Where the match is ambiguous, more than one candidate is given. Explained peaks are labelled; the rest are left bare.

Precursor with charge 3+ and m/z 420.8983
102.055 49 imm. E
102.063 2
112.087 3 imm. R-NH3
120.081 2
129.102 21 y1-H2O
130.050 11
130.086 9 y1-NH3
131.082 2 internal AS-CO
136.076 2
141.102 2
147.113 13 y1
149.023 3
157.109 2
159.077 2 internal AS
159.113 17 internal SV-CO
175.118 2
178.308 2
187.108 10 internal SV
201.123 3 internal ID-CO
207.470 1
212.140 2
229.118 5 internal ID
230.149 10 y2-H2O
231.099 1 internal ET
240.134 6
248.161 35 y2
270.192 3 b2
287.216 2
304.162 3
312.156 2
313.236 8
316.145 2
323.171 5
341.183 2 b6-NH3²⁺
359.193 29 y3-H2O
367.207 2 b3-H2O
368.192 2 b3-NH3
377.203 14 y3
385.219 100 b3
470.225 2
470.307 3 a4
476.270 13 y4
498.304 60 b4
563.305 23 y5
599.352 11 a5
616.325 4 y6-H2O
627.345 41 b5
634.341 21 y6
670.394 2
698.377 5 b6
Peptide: RIDLEASVETK, probability 0.99
Modifications: none | Molecular formula: C53H93N15O20 | Theoretical neutral mass: 1259.6721 Da | Share of listed intensity explained: 89% | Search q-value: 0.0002 | Organism: Verticillium dahliae | Measured neutral mass: 1259.673 Da

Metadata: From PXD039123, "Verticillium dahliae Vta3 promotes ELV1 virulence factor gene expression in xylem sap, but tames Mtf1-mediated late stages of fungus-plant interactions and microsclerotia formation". Sample: Verticillium dahliae JR2. The sample: strain: JR2; material: mycelium; medium: potato dextrose medium; time: 5 days growth; extract: GFP-Trap pull-down eluate. Digestion enzyme: trypsin. Spectrometer: Q Exactive HF. The software merged each recognised isotope cluster into one peak at charge 1.